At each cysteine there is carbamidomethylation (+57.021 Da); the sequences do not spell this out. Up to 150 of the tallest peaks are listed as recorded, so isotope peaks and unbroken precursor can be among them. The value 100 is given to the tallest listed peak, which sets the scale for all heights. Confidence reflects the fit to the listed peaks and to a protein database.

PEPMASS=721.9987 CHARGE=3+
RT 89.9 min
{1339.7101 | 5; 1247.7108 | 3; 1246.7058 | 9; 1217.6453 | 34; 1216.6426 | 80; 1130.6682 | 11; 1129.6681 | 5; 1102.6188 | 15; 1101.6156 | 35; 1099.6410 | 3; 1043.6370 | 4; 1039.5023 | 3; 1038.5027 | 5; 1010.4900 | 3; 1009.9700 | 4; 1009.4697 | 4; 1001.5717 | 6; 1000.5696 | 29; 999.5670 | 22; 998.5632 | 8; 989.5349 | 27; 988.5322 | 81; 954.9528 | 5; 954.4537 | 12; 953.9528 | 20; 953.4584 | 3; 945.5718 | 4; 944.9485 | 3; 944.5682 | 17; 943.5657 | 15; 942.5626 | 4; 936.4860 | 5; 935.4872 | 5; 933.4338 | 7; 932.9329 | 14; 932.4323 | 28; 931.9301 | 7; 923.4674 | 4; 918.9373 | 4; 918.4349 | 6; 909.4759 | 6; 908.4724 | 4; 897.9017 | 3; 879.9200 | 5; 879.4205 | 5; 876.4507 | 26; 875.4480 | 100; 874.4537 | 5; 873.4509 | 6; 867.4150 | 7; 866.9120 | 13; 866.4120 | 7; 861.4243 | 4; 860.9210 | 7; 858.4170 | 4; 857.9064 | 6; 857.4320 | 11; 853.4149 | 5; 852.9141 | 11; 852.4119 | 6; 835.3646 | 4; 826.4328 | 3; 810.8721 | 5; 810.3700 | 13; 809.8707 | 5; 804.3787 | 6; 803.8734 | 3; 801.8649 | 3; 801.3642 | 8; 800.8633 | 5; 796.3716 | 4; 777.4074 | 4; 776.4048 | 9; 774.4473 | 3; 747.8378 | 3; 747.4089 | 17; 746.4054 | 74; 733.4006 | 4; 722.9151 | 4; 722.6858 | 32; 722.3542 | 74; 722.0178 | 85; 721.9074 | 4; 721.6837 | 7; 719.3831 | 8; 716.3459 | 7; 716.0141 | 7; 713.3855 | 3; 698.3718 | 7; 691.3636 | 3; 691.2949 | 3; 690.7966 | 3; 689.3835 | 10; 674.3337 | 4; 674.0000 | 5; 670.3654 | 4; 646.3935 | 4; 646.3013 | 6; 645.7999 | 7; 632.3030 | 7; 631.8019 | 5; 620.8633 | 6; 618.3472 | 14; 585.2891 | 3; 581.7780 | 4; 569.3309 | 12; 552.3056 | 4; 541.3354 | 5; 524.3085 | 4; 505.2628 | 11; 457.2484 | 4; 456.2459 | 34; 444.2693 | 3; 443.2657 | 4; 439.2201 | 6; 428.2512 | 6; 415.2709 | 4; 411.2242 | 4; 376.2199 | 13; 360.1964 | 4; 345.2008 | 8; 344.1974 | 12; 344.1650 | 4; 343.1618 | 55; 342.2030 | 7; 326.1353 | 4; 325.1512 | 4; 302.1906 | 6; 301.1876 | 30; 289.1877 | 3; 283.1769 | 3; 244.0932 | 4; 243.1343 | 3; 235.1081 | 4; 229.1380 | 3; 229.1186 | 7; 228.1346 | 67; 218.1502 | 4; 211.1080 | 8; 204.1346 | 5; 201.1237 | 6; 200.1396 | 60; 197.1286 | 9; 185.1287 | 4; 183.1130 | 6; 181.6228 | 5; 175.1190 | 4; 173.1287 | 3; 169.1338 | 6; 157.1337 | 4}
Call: ENYPPGFSYADFGPQFTAR
Posterior probability: 0.90
Monoisotopic mass: 2162.9698 Da
Error: +2.1 ppm
Share of listed intensity explained: 3%
Backbone bonds with an ion: 7 of 18
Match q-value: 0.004
Protein match: Alpha-L-fucosidase (Fuca1, G3HMV7)
Species: Cricetulus griseus
Observed mass: 2162.974 Da
Annotated peaks:
175.1190,y1+
719.3831,y6+
360.1964,y6++
776.4048,y7+
923.4674,y8+
1038.5027,y9+
879.4205,y16++
244.0932,b2+
777.4074,y7+ isotope
879.9200,y16++ isotope
1039.5023,y9+ isotope
Another precursor seems to contribute: NLDLLEGAIESAAK, 2+, precursor 722.39. Ions: y2+ 218.1502, b2+ 228.1346, y3+ 289.1877, b3+ 343.1618, y4+ 376.2199, b4+ 456.2459, y5+ 505.2628, b5+ 569.3309, y6+ 618.3472, y7+ 689.3835, b6+ 698.3718, y8+ 746.4054, b8+ 826.4328, y9+ 875.4480, y10+ 988.5322, y11+ 1101.6156, y12+ 1216.6426

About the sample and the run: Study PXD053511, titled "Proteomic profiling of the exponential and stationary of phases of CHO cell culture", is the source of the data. Source organism: Cricetulus griseus. A non-antibody-producing CHO-K1GS cell line was grown in shake flasks to compare the proteome of exponential and stationary growth phases. Cells were harvested at 96 h (exponential, n = 4 flasks) and at 168 h (stationary, n = 4 flasks) after seeding. Sample details: strain: CHO-K1GS (non-antibody producing); material: cell pellet; medium: CD FortiCHO with 4 mM L-glutamine; treatment: cycloheximide before harvest; dose: 100 µg/ml for 5 min; time: 96 h (exponential phase). The digest was prepared with trypsin. The mass spectrometer used was Orbitrap Eclipse, with HCD as the fragmentation method.